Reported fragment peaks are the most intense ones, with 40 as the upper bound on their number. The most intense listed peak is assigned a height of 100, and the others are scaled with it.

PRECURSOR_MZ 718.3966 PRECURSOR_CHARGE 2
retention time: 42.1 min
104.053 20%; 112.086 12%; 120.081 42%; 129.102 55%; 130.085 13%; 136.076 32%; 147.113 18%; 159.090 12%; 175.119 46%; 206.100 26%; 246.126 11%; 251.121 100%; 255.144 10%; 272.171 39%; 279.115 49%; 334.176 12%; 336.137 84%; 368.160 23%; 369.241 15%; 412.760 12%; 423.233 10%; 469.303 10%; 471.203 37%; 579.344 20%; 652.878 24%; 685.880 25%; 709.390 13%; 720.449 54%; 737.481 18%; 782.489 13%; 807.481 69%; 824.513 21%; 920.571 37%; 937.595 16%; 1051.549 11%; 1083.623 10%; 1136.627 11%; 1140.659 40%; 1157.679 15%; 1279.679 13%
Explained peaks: y_1 at 175.119; y_2 at 272.171; y_6 at 737.481; y_6 2+ at 369.241; y_7 at 824.513; y_7 2+ at 412.760; y_8 at 937.595; y_8 2+ at 469.303; y_10 at 1157.679; y_10 2+ at 579.344; y_11 2+ at 652.878; b_2 at 279.115; b_3 at 336.137; b_9 at 1051.549; y_2-NH3 at 255.144; y_6-NH3 at 720.449; y_7-NH3 at 807.481; y_8-NH3 at 920.571; y_9-NH3 at 1083.623; y_10-NH3 at 1140.659; a_2 at 251.121; parent-H2O 2+ at 709.390; internal-GYL at 334.176; internal-FGY at 368.160; immonium M at 104.053; immonium R-NH3 at 112.086; immonium F at 120.081; immonium Y at 136.076
Ranking:
- MFGYLSPVRIPR (99%)
Backbone bonds with an ion: 9 of 11; Precursor neutral mass: 1434.779 Da

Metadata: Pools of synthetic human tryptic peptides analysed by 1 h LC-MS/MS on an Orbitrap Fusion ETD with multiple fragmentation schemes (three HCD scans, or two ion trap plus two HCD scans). Sample details: run type: standard. These are HCD spectra. Origin: chemical peptide synthesis.